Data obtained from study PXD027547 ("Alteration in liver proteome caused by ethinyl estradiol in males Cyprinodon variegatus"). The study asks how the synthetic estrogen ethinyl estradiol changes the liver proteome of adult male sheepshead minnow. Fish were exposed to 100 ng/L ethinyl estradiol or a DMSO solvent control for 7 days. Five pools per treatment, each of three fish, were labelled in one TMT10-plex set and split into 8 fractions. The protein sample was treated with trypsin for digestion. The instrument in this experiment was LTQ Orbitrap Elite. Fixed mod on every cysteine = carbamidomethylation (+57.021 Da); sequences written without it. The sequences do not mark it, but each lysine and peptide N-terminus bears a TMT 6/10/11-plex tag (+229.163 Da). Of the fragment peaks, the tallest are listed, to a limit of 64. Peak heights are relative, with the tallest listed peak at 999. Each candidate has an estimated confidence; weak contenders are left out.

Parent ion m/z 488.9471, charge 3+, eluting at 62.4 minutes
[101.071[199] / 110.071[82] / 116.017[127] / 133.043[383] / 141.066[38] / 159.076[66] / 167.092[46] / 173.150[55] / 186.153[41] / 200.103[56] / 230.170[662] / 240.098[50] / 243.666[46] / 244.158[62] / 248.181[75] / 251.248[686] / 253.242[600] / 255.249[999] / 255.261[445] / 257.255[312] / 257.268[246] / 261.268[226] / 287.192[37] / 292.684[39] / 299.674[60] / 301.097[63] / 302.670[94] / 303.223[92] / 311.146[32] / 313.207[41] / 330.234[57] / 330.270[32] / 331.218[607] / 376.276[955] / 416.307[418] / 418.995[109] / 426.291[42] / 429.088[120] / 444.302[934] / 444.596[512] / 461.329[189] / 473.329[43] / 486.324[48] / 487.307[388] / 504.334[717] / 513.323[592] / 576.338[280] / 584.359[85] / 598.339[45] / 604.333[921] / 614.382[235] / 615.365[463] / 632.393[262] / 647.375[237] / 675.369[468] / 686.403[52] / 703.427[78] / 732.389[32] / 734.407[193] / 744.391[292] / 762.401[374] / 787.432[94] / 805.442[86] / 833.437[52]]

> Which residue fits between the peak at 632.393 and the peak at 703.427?
Between the peaks lies a gap of 71.034, matching alanine (A), for which the residue mass is 71.037.

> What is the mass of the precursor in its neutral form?
The m/z less the proton mass (1.00728), all multiplied by 3, is 1463.819 Da.

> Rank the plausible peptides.
#1 TICASAQQK - 0.99

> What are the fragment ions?
376.276 is y1, 504.334 is y2, 632.393 is y3, 703.427 is y4, 331.218 is b1, 444.302 is b2, 604.333 is b3, 675.369 is b4, 762.401 is b5, 833.437 is b6, 486.324 is y2-H2O, 487.307 is y2-NH3, 244.158 is y2-NH3^2, 614.382 is y3-H2O, 615.365 is y3-NH3, 686.403 is y4-NH3, 426.291 is b2-H2O, 744.391 is b5-H2O, 303.223 is a1, 416.307 is a2, 576.338 is a3, 647.375 is a4, 734.407 is a5, 805.442 is a6, 141.066 is internal-AS-H2O, 159.076 is internal-AS, 200.103 is internal-AQ, 101.071 is Q immonium, 133.043 is C(cam) immonium, 230.170 is intact tag

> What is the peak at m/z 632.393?
m/z 632.393 corresponds to y3, i.e. the last 3 residues (QQK), charge 1+.